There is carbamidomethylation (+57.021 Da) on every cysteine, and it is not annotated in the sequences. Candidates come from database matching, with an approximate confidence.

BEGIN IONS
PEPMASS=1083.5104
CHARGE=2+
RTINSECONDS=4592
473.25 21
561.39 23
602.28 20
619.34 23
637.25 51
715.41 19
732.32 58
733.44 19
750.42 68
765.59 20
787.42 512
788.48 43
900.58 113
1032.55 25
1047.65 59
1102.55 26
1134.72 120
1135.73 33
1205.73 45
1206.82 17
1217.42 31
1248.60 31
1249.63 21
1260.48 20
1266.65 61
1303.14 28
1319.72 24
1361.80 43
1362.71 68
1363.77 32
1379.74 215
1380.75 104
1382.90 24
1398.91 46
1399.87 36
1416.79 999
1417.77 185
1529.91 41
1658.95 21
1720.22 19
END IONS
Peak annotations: 561.39 is y6+; 619.34 is b5-H2O+; 637.25 is b5+; 732.32 is b6-H2O+; 733.44 is b6-NH3+; 750.42 is b6+; 765.59 is y15++; 787.42 is y8+; 788.48 is y8+ iso1; 900.58 is y9+; 1032.55 is b9+; 1047.65 is y10+; 1102.55 is b10-NH3+; 1134.72 is y11+; 1135.73 is y11+ iso1; 1205.73 is y12+; 1206.82 is y12+ iso1; 1248.60 is b11-H2O+; 1266.65 is b11+; 1319.72 is y13+; 1361.80 is b12-H2O+; 1362.71 is b12-NH3+; 1363.77 is b12-NH3+ iso1; 1379.74 is b12+; 1380.75 is b12+ iso1; 1398.91 is y14-H2O+; 1399.87 is y14-H2O+ iso1; 1416.79 is y14+; 1417.77 is y14+ iso1; 1529.91 is y15+; 1658.95 is y16+
Likeliest peptide: NYTEEIPNASFLPENGGTGR
P(correct): 0.99
Competing matches: -
Modifications: none | Molecular formula: C93H140N26O34 | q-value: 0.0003 | Protein match: Lipoprotein (CIB43_00298, A0A223M9G7) | Location: 104-123 | Species: Mesomycoplasma hyopneumoniae

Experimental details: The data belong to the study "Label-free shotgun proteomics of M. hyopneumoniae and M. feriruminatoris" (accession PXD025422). The study's record names Mesomycoplasma hyopneumoniae 232 and Mycoplasma feriruminatoris. Proteins were cut into peptides with trypsin. Instrument: LTQ Orbitrap Velos (fragmentation by CID). The fragment scans are low resolution (about ±0.5 m/z).